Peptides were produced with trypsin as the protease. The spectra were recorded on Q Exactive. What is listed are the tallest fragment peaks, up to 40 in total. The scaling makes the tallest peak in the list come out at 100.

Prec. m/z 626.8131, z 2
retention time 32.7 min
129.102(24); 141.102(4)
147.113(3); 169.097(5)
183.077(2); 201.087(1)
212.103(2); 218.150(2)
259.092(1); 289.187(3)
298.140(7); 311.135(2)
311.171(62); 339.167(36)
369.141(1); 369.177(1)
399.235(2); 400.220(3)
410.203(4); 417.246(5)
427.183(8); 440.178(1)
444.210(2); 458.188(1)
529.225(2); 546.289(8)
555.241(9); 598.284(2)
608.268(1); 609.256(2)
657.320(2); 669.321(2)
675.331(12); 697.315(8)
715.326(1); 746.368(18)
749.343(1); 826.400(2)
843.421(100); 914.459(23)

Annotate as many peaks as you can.
y(1)-H2O+: 129.10
int. AP-CO: 141.10
y(1)+: 147.11
int. AP: 169.10
b(2)+: 183.08
int. AE: 201.09
a(3)+: 212.10
y(2)+: 218.15
int. EE: 259.09
y(3)+: 289.19
int. PAE: 298.14
a(4)+: 311.17
b(4)+: 339.17
int. APAE: 369.18
y(4)-H2O+: 399.24
y(4)-NH3+: 400.22
b(5)+: 410.20
y(4)+: 417.25
int. PAEE: 427.18
int. AEEQ: 458.19
y(5)+: 546.29
int. PAEEQ: 555.24
y(6)-H2O+: 657.32
y(6)+: 675.33
y(7)+: 746.37
y(8)-NH3+: 826.40
y(8)+: 843.42
y(9)+: 914.46

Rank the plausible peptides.
[Gln->pyro-Glu]-QAGVAPAEEQAAK 0.99

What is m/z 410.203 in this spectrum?
The ion b(5)+ accounts for m/z 410.203: the first 5 residues (QAGVA), charge 1+.

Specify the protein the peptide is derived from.
V-type ATP synthase subunit E (atpE, A0A0B7GQ60, Treponema phagedenis), residues 14 to 26.

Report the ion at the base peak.
Ion: y(8)+. m/z: 843.421. Corresponds to the last 8 residues (PAEEQAAK), charge 1+.

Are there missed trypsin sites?
No.